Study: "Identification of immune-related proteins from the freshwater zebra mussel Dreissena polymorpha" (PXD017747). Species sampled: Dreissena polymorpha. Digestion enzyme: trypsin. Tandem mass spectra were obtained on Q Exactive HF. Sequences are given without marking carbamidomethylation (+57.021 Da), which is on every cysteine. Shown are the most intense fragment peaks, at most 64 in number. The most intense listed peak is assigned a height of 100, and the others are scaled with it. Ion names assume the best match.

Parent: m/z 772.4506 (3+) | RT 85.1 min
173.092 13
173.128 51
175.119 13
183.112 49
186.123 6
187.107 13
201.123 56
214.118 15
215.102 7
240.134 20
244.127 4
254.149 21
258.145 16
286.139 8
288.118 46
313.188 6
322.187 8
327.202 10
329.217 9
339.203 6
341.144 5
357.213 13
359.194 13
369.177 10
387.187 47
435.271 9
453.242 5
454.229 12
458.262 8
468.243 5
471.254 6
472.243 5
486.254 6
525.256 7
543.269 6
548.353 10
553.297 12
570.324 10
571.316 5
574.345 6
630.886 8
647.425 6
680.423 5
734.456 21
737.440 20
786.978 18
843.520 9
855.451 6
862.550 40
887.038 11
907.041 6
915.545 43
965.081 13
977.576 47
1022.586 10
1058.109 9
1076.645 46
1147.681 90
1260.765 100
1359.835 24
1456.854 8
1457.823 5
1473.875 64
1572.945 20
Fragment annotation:
173.092: internal TA
173.128: a2
175.119: y1
183.112: b2-H2O
186.123: internal VN-CO
187.107: internal SV
201.123: b2
214.118: internal VN
215.102: internal DV
240.134: internal GSL-H2O
244.127: internal DK
254.149: b3-H2O
258.145: internal GSL
286.139: internal ADV
288.118: internal TAD
313.188: internal VNV
322.187: y2
327.202: internal LVN
357.213: internal VGSL
359.194: a4
369.177: b4-H2O
387.187: b4
435.271: y3
458.262: a5
468.243: b5-H2O
486.254: b5
548.353: y4
574.345: y10++
630.886: y11++
647.425: y5
680.423: y12++
734.456: y6
737.440: y13++
786.978: y14++
843.520: y15++
862.550: y7
887.038: y16++
915.545: y17++
965.081: y18++
977.576: y8
1022.586: y19++
1058.109: y20++
1076.645: y9
1147.681: y10
1260.765: y11
1359.835: y12
1456.854: y13-NH3
1473.875: y13
1572.945: y14
Hits:
1) VTADVGSLVNVLAVDKSVLLFR [0.99]
Modified residues: none | Formula: C105H179N27O31 | Mass error: +1.7 ppm | Intensity explained: 91% | Backbone bonds with an ion: 20 of 21 | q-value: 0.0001 | Organism: Dreissena polymorpha | Precursor neutral mass: 2314.330 Da